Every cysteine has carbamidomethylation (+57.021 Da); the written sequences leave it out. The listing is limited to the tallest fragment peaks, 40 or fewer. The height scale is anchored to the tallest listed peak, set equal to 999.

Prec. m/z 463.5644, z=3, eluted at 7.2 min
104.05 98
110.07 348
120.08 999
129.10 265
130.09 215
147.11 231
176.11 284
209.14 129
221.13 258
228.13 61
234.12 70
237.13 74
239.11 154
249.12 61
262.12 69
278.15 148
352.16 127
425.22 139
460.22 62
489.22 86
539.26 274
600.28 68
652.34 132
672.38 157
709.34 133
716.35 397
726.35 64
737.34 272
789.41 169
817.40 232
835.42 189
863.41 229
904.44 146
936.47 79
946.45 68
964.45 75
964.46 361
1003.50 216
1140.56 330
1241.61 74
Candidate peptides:
  FTHVDHINFMK (confident, 99%)
Modified residues: none | Elemental formula: C64H93N17O16S | Theoretical neutral mass: 1387.6707 Da | Precursor mass error: +0.5 ppm | Intensity explained: 78% | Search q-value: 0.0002 | Measured neutral mass: 1387.671 Da
Ion assignments: 104.05 (immonium M) | 110.07 (immonium H) | 120.08 (immonium F) | 129.10 (y1-H2O) | 130.09 (y1-NH3) | 147.11 (y1) | 209.14 (internal-HV-CO) | 221.13 (a2) | 228.13 (internal-IN) | 234.12 (b4-H2O++) | 237.13 (internal-HV) | 239.11 (internal-TH) | 249.12 (b2) | 262.12 (internal-NF) | 278.15 (y2) | 352.16 (internal-HVD) | 425.22 (y3) | 489.22 (internal-HVDH) | 539.26 (y4) | 600.28 (b5) | 652.34 (y5) | 709.34 (a6) | 737.34 (b6) | 789.41 (y6) | 904.44 (y7) | 936.47 (a8) | 946.45 (b8-H2O) | 964.46 (b8) | 1003.50 (y8) | 1140.56 (y9) | 1241.61 (y10)

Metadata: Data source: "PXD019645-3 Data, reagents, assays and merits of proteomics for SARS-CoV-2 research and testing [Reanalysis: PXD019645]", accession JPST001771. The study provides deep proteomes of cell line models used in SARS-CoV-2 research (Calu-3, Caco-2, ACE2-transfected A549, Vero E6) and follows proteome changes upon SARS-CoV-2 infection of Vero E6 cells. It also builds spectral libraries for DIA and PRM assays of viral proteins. Experimental condition: material: cells. Proteins were proteolysed with trypsin. Recorded on Orbitrap Fusion Lumos.